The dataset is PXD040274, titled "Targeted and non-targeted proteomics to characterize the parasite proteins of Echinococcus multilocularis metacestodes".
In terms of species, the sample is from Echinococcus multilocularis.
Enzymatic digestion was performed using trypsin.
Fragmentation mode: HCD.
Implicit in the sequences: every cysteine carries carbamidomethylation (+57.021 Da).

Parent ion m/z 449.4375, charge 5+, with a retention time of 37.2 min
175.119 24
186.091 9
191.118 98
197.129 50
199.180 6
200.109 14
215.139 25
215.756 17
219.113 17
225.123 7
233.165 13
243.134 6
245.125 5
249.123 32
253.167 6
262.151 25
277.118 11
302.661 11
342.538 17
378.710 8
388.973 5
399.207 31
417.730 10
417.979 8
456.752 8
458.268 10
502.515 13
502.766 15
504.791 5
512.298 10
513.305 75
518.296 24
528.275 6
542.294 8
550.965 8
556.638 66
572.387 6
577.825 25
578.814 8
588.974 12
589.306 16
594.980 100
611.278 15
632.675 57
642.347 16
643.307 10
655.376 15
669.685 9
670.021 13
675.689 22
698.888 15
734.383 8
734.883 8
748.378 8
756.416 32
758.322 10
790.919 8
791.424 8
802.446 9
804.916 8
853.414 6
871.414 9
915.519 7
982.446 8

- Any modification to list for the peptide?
  Nope.

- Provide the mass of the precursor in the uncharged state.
  By the relation M = (m/z − 1.00728) × 5, M is 2242.151 Da.

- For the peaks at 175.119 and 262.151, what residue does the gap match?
  The step is 87.032; serine (S) has residue mass 87.032 and matches it.

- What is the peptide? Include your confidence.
  AFELDDRLEEIRPFLHSR (confidence 99%)

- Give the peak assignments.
  175.119 y1, 191.118 a2, 200.109 y3(2+), 215.139 int. EL-28, 219.113 b2, 225.123 int. EL-18, 243.134 int. EL, 245.125 y2-17, 249.123 int. FE-28, 262.151 y2, 277.118 int. FE, 342.538 y8(3+), 378.710 y6(2+), 399.207 y3, 504.791 y8-17(2+), 512.298 y4, 513.305 y8(2+), 518.296 y12(3+), 528.275 int. RLEE, 556.638 y13(3+), 577.825 y9(2+), 594.980 y14(3+), 632.675 y15(3+), 642.347 y10(2+), 675.689 y16(3+), 698.888 y11(2+), 756.416 y6

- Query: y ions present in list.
  y1, y2, y3, y4, y6, y8, y9, y10, y11, y12, y13, y14, y15 and y16.

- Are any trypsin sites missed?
  No cut occurred after R7, so the count is 1.